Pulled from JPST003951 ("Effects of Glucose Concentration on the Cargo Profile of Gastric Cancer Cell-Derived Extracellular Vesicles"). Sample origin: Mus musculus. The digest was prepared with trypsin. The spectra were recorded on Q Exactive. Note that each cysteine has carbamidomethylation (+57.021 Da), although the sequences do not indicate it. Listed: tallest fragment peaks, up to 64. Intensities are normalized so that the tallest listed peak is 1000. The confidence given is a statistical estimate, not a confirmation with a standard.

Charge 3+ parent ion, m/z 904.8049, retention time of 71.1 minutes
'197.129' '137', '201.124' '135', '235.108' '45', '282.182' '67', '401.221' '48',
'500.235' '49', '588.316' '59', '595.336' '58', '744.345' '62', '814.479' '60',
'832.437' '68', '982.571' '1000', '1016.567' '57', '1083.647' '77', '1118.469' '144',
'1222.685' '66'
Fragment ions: 588.316 = y5; 814.479 = y7 +II; 982.571 = y9 +PA; 744.345 = b6; 1118.469 = b9 +QDM; 197.129 = internal PV; 282.182 = internal PAI; 401.221 = internal PVFG
Peptide call: LQCENVQDMPVFGIVPAIIQTPSR
ID confidence: 60%
Lower-ranked matches: something else (prob. 40%)